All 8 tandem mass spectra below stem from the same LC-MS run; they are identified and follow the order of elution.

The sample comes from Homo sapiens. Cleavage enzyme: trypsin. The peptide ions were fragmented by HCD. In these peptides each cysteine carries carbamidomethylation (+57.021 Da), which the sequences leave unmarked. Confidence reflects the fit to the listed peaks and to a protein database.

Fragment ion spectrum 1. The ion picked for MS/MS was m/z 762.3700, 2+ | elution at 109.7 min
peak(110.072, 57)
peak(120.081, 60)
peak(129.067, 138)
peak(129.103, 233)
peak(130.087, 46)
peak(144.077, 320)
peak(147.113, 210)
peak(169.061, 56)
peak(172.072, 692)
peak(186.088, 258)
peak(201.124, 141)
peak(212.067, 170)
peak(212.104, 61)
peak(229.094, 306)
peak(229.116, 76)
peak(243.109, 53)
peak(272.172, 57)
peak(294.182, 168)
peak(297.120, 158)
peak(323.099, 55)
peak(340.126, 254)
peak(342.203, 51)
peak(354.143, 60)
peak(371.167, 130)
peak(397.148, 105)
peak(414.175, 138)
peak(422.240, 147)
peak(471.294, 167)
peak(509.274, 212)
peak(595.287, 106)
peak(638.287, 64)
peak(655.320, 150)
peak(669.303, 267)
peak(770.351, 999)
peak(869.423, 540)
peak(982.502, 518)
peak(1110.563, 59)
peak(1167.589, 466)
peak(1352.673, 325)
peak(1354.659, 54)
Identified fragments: 120.08: imm F | 129.07: internal GA | 129.10: y1-H2O | 130.09: y1-NH3 | 144.08: a1 | 147.11: y1 | 172.07: b1 | 186.09: internal GQ | 201.12: internal VT | 212.07: b2-NH3 | 229.09: b2 | 243.11: internal GQG | 294.18: y2 | 340.13: b3-NH3 | 371.17: internal GQGQ | 397.15: b4-NH3 | 414.18: b4 | 422.24: y4 | 509.27: y5 | 638.29: b6-NH3 | 655.32: b6 | 669.30: y6 | 770.35: y7 | 869.42: y8 | 982.50: y9 | 1110.56: y10 | 1167.59: y11 | 1352.67: y13
ID: (carb)-QGQGQLVTCSGAFK
Match confidence: 0.99

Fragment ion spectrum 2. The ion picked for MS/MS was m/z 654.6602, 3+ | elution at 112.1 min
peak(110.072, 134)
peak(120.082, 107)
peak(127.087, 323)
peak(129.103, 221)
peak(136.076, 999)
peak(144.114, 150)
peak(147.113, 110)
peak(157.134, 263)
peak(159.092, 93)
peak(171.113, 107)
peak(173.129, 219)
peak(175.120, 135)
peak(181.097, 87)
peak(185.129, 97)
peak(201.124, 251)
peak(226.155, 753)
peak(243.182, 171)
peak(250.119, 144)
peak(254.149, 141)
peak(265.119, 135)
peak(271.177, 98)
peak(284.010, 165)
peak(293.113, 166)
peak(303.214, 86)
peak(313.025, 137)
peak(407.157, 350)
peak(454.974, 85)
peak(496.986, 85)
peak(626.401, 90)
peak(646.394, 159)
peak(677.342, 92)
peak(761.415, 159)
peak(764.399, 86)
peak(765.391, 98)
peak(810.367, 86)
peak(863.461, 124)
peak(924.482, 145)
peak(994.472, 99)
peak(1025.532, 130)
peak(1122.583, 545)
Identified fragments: 127.09: b2-H2O++ | 129.10: y1-H2O | 136.08: imm Y | 144.11: a1 | 147.11: y1 | 243.18: a2 | 254.15: b2-NH3 | 265.12: internal TY | 271.18: b2 | 293.11: internal YE | 303.21: y2 | 407.16: internal YEN | 646.39: y5 | 761.42: y6 | 924.48: y7 | 1025.53: y8 | 1122.58: y9
ID: (carb)-KVYENYPTYDLTERK
Match confidence: 0.99

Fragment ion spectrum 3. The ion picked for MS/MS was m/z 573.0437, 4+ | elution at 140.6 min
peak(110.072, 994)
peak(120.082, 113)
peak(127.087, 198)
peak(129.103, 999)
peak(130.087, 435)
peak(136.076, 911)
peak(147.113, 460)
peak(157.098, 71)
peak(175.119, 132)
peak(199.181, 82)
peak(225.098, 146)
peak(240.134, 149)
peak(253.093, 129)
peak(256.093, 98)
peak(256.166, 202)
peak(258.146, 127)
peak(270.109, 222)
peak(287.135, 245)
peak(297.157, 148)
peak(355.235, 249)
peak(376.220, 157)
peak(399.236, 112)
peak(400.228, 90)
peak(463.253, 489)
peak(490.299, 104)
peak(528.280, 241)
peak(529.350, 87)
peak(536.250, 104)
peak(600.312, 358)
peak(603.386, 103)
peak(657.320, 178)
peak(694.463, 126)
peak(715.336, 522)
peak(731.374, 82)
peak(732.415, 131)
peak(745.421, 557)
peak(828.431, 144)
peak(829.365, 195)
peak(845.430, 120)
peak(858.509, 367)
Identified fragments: 110.07: imm H | 127.09: b2-NH3++ | 129.10: y1-H2O | 130.09: y1-NH3 | 136.08: imm Y | 147.11: y1 | 225.10: internal HS | 253.09: internal DH | 258.15: y2-NH3 | 376.22: y3 | 399.24: b3 | 463.25: y4 | 528.28: b4 | 600.31: y5 | 657.32: b5 | 715.34: y6 | 731.37: b12++ | 828.43: y7 | 829.37: b7 | 845.43: b14++
ID: RLEEEGDRVITYLDHSTQK
Match confidence: 0.99

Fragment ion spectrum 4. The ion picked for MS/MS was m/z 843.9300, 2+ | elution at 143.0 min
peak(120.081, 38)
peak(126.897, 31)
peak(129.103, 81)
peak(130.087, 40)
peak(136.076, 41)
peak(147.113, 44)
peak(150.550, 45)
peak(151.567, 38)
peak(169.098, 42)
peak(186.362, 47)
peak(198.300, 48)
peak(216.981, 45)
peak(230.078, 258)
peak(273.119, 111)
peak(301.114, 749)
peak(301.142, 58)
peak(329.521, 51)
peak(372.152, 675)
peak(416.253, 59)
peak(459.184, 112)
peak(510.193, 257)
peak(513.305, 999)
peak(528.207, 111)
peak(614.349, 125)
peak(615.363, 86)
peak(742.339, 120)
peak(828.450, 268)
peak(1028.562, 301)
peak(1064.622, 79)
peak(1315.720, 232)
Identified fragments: 129.10: y1-H2O | 130.09: y1-NH3 | 147.11: y1 | 230.08: b2 | 273.12: a3 | 301.11: b3 | 372.15: b4 | 416.25: y4 | 459.18: b5 | 513.31: y5 | 528.21: b6-H2O | 614.35: y6 | 742.34: b8-H2O | 828.45: y8 | 1028.56: y10 | 1315.72: y13
ID: (carb)-ADAASSLTVDVTPPTAK
Match confidence: 0.99

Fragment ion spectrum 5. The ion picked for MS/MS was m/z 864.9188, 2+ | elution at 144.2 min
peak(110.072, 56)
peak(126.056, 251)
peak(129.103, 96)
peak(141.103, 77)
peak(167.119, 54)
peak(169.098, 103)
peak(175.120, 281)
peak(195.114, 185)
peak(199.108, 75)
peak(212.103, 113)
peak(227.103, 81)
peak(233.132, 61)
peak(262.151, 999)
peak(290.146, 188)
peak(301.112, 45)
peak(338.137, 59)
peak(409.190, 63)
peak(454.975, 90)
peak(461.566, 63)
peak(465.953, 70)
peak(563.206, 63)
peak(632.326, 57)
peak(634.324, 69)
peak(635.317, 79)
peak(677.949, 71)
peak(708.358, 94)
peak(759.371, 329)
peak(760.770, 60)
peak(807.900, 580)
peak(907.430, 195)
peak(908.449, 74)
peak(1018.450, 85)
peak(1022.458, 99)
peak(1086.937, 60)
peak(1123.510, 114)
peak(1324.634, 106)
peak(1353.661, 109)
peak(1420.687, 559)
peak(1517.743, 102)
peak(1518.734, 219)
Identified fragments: 167.12: internal PP-CO | 175.12: y1 | 195.11: internal PP | 212.10: b2 | 262.15: y2 | 634.32: y6 | 759.37: y14++ | 807.90: y15++ | 907.43: y8 | 1022.46: y9 | 1123.51: y10 | 1420.69: y13 | 1517.74: y14
ID: (carb)-APPPSLTDCIGTVDSR
Match confidence: 0.99

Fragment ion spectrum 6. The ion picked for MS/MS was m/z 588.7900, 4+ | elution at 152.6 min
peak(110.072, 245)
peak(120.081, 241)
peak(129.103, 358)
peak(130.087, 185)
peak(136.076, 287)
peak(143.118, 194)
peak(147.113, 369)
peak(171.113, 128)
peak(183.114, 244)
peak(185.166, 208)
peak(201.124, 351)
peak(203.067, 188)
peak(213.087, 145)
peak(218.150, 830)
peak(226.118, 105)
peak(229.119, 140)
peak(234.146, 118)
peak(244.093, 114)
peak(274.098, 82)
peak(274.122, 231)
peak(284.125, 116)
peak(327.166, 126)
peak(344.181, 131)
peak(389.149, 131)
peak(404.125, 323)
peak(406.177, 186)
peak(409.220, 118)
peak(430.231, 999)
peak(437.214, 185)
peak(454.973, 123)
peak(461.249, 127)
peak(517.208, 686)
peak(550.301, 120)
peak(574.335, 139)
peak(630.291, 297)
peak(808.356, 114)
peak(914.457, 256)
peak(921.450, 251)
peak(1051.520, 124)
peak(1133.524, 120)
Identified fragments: 110.07: imm H | 129.10: y1-H2O | 130.09: y1-NH3 | 143.12: internal AV-CO | 147.11: y1 | 171.11: internal AV | 201.12: y2-NH3 | 203.07: internal SD | 213.09: internal DP | 218.15: y2 | 229.12: internal LD | 244.09: internal DQ | 274.12: b2 | 284.13: internal PDA | 389.15: b3 | 404.13: internal CDQ | 430.23: y4 | 437.21: internal LDAH | 517.21: b4 | 630.29: b5 | 914.46: y8 | 1051.52: y9
ID: ICDQISDAVLDAHLQQDPDAK
Match confidence: 0.90

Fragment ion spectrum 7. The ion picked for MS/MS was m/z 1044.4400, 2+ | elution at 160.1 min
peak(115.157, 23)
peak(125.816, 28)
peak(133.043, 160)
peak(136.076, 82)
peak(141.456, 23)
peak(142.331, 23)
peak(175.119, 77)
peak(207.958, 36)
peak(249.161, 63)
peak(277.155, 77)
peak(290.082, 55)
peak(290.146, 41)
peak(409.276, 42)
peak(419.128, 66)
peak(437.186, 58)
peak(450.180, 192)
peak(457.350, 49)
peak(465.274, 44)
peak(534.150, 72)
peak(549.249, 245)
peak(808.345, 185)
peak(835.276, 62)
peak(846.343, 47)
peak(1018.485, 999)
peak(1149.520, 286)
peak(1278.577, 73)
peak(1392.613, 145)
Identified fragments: 133.04: imm C(cam) | 136.08: imm Y | 175.12: y1 | 249.16: a2 | 277.16: b2 | 290.08: internal CE | 290.15: y2 | 437.19: b3 | 450.18: y3 | 534.15: internal CEED | 549.25: y4 | 808.35: y6 | 1018.49: y8 | 1149.52: y9 | 1392.61: y11
ID: LYCEEDQMPICVVCDR at M+1
Match confidence: 0.90

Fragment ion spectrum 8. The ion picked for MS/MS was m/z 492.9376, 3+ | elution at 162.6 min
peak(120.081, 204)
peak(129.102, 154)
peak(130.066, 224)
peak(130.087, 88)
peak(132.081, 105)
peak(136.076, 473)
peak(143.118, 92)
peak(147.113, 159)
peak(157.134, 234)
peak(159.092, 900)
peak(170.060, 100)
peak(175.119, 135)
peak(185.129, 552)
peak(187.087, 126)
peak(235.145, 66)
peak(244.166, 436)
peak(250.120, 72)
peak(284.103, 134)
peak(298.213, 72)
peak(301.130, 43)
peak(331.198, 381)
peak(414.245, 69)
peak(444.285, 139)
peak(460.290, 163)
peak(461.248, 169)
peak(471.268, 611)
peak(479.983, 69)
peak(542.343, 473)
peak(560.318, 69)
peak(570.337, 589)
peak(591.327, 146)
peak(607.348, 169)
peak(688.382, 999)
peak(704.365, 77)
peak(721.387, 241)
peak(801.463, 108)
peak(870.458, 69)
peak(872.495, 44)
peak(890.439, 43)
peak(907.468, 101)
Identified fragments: 129.10: y1-H2O | 130.09: y1-NH3 | 136.08: imm Y | 147.11: y1 | 159.09: imm W | 244.17: y2 | 301.13: internal WN | 331.20: y3 | 414.25: b4 | 444.29: y4 | 471.27: b5 | 542.34: a6 | 570.34: b6 | 607.35: y5 | 704.37: y6-NH3 | 721.39: y6 | 870.46: b8 | 890.44: y7-NH3 | 907.47: y7
ID: RGSIGVWNYISPK
Match confidence: 0.99